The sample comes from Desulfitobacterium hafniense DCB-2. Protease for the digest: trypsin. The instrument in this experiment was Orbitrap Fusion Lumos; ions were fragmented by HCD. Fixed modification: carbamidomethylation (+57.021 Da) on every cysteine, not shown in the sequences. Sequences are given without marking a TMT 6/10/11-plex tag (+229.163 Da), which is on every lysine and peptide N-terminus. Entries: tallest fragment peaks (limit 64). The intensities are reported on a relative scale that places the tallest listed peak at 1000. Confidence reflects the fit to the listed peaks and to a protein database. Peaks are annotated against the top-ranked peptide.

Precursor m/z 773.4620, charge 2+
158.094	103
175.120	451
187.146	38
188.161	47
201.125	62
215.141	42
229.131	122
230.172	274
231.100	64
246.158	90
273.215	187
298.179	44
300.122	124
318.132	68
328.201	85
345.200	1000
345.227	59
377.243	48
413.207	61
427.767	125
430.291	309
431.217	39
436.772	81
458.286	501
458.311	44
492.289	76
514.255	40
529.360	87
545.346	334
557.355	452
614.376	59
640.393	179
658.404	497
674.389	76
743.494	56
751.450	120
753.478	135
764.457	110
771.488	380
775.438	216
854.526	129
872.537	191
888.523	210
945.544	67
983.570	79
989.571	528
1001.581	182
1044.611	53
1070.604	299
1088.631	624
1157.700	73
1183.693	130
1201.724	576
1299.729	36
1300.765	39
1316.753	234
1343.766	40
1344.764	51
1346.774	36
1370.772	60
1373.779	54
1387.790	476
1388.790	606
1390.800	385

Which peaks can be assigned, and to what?
y1+ +R 175.120; y2+ +A 246.158; y3+ +V 345.227; y4+ +I 458.311; y5+ +S 545.346; y6+ +E 674.389; y7+ +T 775.438; y8+ +I 888.523; y9+ +T 989.571; y10+ +V 1088.631; y11+ +I 1201.724; b1+ +D 345.200; b2+ +I 458.286; b3+ +V 557.355; b4+ +T 658.404; b5+ +I 771.488; b6+ +T 872.537; b7+ +E 1001.581; b10+ +SIV 1300.765; y1-NH3+ 158.094; y2-NH3+ 229.131; y3-NH3+ 328.201; b4-H2O+ 640.393; b5-H2O+ 753.478; b6-H2O+ 854.526; b7-H2O+ 983.570; b8-H2O+ 1070.604; b9-H2O+ 1183.693; a2+ 430.291; a3+ 529.360; a5+ 743.494; prec-H2O++ 764.457; internal TI-CO 187.146; internal VT 201.125; internal TI 215.141; internal TE 231.100; internal TES-H2O 300.122; internal TES 318.132; internal ITES 431.217; cleaved tag 230.172

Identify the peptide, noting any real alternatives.
DIVTITESIVAR (confidence 99%)

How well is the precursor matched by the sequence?
The error is +7.6 ppm relative to the theoretical m/z of 773.4561.

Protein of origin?
Coenzyme F420:L-glutamate ligase-like domain-containing protein (Dhaf_4913, B8G0H1), residues 46 to 57.

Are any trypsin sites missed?
None.

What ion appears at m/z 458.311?
The annotation at m/z 458.311 is y4+, which stands for the last 4 residues (IVAR), charge 1+.